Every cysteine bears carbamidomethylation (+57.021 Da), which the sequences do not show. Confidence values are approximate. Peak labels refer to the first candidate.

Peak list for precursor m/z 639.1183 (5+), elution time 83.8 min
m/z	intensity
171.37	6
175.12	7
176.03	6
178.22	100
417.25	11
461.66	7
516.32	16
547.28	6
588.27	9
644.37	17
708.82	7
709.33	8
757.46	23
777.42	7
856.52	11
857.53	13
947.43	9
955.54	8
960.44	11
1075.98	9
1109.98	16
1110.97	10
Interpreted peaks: 175.12 [y1 +R], 417.25 [y3 +IE], 516.32 [y4 +V], 644.37 [y5 +Q], 757.46 [y6 +L], 856.52 [y7 +V], 588.27 [b9^2], 709.33 [b5-H2O], 1109.98 [b19-H2O^2]
Shortlist:
1) HK[GG]YSPSDVFIGYHSDACASVVLQVIER	0.90
Modifications: a diglycine remnant of ubiquitin on K2 | Calculated monoisotopic mass: 3190.5506 Da | Bond coverage: 7 of 26 | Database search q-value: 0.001 | Source protein: E3 ubiquitin-protein ligase RNF213 (RNF213, Q63HN8) | Location: 3210-3236 | Protein's organism: Homo sapiens | Neutral mass: 3190.555 Da | Order not shown by the fragments: H1-F9, I10-V20, I25-E26

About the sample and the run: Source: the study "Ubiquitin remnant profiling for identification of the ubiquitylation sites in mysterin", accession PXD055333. Sample origin: Homo sapiens. Sample details: strain: HEK293T; material: cells; genotype: mysterin RING finger and RZ finger mutant (H4014N/H4509A) overexpression; extract: K-ε-GG ubiquitin remnant peptide enrichment. Digestion protease: trypsin. Instrument = Orbitrap Fusion Lumos; fragmentation = HCD.